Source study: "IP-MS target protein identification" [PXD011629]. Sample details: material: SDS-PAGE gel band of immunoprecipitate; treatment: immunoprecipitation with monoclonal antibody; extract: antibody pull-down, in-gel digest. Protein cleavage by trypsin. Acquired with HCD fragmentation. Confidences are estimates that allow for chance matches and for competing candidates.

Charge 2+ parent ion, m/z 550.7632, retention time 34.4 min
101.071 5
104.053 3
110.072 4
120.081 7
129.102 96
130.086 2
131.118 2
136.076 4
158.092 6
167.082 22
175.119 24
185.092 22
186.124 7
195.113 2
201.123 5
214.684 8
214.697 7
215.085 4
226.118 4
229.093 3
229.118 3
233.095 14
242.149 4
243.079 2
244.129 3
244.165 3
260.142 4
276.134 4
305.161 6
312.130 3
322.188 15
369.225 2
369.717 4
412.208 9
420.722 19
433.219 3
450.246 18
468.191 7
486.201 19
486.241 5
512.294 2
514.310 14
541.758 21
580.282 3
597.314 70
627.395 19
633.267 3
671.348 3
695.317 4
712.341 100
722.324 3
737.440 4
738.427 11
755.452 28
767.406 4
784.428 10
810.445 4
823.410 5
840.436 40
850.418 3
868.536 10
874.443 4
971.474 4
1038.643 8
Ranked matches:
1) EMKDFQFR (confident, 99%)
Calculated mass: 1099.5121 Da | Bonds covered: 7 of 7 | Precursor neutral mass: 1099.512 Da
Fragment annotation: 712.341 (y5); 597.314 (y4); 840.436 (y6); 175.119 (y1); 541.758 (p-H2O^2+); 420.722 (y6^2+); 486.201 (b4-H2O); 450.246 (y3); 322.188 (y2); 233.095 (a2); 412.208 (y6-NH3^2+); 120.081 (Imm-F); 158.092 (y1-NH3); 305.161 (y2-NH3); 486.241 (y7^2+); 101.071 (Imm-Q); 823.410 (y6-NH3); 276.134 (int. FQ); 695.317 (y5-NH3); 971.474 (y7); 260.142 (int. MK); 433.219 (y3-NH3); 633.267 (b5-H2O); 104.053 (Imm-M); 244.129 (int. KD); 580.282 (y4-NH3); 243.079 (b2-H2O)
Probable second peptide in the scan: GKNNTVGLIQLNRPK [z=3] - 186.124 (b2); 244.165 (y2); 514.310 (y4); 627.395 (y5); 671.348 (b7); 755.452 (y6); 784.428 (b8); 868.536 (y7); 1038.643 (y9)